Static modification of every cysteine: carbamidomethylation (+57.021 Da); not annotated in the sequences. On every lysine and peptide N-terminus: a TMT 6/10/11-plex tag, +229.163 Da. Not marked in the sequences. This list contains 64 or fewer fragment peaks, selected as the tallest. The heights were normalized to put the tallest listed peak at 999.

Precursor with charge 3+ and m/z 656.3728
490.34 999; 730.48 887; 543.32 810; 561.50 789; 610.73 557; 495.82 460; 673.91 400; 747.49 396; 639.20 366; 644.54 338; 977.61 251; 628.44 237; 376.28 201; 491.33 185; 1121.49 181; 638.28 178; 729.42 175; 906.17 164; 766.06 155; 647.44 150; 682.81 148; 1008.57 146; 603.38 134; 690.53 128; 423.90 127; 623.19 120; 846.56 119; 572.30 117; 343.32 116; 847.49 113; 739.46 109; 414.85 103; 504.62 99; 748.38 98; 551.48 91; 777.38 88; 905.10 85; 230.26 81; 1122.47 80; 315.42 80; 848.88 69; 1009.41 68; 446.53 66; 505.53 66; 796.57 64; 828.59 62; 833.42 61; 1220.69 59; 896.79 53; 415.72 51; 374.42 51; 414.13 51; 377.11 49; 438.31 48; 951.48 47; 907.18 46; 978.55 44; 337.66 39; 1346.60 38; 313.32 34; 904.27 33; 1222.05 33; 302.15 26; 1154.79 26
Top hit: YIGIDCGIVGSLNK - 0.99
Modifications: only the fixed ones
Chemical formula: C82[13C]8H149N19[15N]2O25S
Monoisotopic mass: 1966.0963 Da
Precursor mass error: +0.1 ppm
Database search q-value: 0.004
Organism: Escherichia coli
Residues the ladder does not order: Y1-C6
Assignments: 302.15 [y3 2+], 374.42 [y5 2+], 376.28 [y1], 377.11 [y1 iso1], 423.90 [y6 2+], 490.34 [y2], 491.33 [y2 iso1], 495.82 [b7-H2O 2+], 504.62 [b7 2+], 561.50 [b8 2+], 603.38 [y3], 610.73 [b9 2+], 639.20 [b10 2+], 673.91 [b11-H2O 2+], 682.81 [b11 2+], 690.53 [y4], 729.42 [y5-H2O], 730.48 [b12-H2O 2+ or y5-NH3], 739.46 [b12 2+], 747.49 [y5], 748.38 [y5 iso1], 796.57 [b13 2+], 828.59 [y6-H2O], 846.56 [y6], 951.48 [b6], 1008.57 [b7], 1009.41 [b7 iso1], 1121.49 [b8], 1122.47 [b8 iso1], 1220.69 [b9]

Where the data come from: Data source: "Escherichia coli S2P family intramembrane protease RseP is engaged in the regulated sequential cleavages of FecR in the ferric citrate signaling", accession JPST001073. The sample material stems from Escherichia coli. The sample: strain: K-12 ΔrseA ΔrseP (KK377); material: cells; extract: membrane fraction; medium: L broth with 0.4% glucose, 1 mM IPTG, 1 mM cAMP; time: mid-log phase; method: TMT 6-plex, SPS-MS3, Orbitrap Fusion Lumos, CID ion trap MS2; tmt channels: RseP wild type and RseP(E23Q) mutant, 3 replicates each. Digestion of the proteins employed trypsin. Fragments were measured at unit resolution, so match them within 0.5 m/z.